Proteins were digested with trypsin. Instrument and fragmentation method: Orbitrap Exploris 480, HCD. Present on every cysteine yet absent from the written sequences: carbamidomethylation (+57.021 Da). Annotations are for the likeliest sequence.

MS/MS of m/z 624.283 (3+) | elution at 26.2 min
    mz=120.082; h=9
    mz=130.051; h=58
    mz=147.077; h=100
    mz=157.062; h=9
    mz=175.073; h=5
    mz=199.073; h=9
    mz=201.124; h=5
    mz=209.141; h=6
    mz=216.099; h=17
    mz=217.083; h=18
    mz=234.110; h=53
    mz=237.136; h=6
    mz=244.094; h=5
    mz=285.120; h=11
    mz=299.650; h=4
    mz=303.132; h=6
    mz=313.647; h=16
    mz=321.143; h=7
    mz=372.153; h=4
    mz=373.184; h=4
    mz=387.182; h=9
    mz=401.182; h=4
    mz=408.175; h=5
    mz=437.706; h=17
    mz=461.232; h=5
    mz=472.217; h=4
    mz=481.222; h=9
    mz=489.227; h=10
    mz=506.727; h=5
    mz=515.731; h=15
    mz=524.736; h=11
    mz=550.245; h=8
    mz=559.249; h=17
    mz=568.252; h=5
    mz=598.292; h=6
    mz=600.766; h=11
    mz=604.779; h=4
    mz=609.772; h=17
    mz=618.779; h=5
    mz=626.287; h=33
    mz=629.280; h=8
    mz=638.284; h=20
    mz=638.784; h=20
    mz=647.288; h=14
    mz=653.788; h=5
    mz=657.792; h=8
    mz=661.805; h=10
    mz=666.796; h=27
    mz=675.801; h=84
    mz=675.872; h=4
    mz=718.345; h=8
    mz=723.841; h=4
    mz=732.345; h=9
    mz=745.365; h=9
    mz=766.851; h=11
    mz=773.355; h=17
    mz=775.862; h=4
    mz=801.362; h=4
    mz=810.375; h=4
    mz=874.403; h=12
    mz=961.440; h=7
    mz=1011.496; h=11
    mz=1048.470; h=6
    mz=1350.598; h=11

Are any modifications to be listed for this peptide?
No, none.

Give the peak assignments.
- y1, 147.077
- b13(2+), 675.801
- y1-17, 130.051
- y2, 234.110
- b5, 626.287
- b13-18(2+), 666.796
- b12-18(2+) M+1, 638.784
- b12-18(2+), 638.284
- y2-17, 217.083
- b6, 773.355
- y2-18, 216.099
- b10-18(2+), 559.249
- b11-18(2+), 609.772
- b7(2+), 437.706
- b5(2+), 313.647
- b9-18(2+), 515.731
- b12(2+), 647.288
- b7, 874.403
- b9(2+), 524.736
- b13, 1350.598
- b15-18(2+), 766.851
- b4, 489.227
- immonium F, 120.082
- b8(2+), 481.222
- internal SS-18, 157.062
- b14(2+), 732.345
- b6(2+), 387.182
- a6, 745.365
- y8-18, 718.345
- y3, 321.143
- b8, 961.440
- y3-18, 303.132
- a5, 598.292
- b9, 1048.470
- a4, 461.232
- b10(2+), 568.252
- y4, 408.175
- b11(2+), 618.779
- internal SS, 175.073
- internal LS, 201.124
- b15(2+), 775.862
- b8-18(2+), 472.217
- b16-18(2+), 810.375

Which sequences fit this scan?
RSNMHFTSSSTGGLSSSQ (0.99)

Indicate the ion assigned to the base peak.
You are looking at y1 at m/z 147.077, which corresponds to the last residue (Q), charge 1+.